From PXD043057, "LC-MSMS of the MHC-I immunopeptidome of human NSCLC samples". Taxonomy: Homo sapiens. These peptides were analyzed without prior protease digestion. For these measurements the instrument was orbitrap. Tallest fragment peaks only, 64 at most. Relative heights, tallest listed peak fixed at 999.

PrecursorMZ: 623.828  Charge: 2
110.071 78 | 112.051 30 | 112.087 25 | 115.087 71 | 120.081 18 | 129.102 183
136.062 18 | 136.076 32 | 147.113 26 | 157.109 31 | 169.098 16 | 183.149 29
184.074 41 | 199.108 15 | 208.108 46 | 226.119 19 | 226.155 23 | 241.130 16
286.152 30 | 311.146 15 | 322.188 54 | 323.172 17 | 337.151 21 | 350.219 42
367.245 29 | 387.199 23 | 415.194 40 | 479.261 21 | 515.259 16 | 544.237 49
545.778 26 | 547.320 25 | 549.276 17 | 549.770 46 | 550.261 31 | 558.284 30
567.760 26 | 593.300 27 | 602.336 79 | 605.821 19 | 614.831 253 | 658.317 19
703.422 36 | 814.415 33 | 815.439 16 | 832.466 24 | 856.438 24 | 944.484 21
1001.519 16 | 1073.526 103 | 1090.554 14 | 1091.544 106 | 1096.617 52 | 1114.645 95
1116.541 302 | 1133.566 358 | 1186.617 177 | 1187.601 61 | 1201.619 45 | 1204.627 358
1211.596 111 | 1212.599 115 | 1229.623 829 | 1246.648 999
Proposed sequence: REEERRATSL
Est. probability: 0.90
Intensity explained: 32%; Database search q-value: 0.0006; From protein: Growth factor receptor-bound protein 7 (GRB7, Q14451); Protein's organism: Homo sapiens; Precursor neutral mass: 1245.641 Da
Interpreted peaks:
* 112.087 = immonium R-NH3
* 286.152 = b2
* 387.199 = a3
* 415.194 = b3
* 544.237 = b4
* 545.778 = y9++
* 547.320 = y5
* 549.276 = b9-H2O++
* 549.770 = b9-NH3++
* 558.284 = b9++
* 614.831 = precursor-H2O++
* 703.422 = y6
* 815.439 = y7-NH3
* 832.466 = y7
* 856.438 = b6
* 944.484 = y8-NH3
* 1073.526 = y9-NH3
* 1090.554 = y9
* 1246.648 = precursor